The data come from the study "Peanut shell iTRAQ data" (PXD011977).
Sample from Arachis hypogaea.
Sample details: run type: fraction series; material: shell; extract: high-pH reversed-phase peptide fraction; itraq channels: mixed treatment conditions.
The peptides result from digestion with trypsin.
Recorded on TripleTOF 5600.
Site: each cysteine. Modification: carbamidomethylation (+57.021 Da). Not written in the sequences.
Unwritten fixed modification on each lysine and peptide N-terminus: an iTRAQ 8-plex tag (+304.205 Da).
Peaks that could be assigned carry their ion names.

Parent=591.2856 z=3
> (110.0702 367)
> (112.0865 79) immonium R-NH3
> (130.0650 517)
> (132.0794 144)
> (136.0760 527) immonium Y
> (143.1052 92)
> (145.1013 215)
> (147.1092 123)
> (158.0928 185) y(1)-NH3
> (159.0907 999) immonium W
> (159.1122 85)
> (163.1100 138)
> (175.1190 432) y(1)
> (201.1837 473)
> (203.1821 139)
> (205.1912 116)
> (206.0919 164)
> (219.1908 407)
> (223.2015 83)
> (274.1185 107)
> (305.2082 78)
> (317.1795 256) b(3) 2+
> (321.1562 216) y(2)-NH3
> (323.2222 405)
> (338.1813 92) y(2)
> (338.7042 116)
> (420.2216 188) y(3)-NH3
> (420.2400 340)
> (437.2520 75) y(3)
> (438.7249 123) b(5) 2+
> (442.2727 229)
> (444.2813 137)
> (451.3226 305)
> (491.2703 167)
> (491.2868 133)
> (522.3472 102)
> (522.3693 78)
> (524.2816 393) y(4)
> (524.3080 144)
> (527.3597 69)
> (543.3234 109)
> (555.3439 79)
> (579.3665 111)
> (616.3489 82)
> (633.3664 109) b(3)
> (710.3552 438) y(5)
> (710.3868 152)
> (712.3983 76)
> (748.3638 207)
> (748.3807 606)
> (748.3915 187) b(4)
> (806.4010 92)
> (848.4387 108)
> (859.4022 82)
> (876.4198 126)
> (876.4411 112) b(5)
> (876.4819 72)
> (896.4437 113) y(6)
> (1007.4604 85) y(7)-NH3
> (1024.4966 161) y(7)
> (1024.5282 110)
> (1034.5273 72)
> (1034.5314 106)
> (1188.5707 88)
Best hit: RGDDQWWSVYR 99%
Theoretical neutral mass: 1770.8745 Da
Precursor error: -22.3 ppm
Intensity explained: 38%
Bond coverage: 8 of 10
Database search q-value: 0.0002
Measured neutral mass: 1770.835 Da
Residues whose order the peaks leave open: R1-D3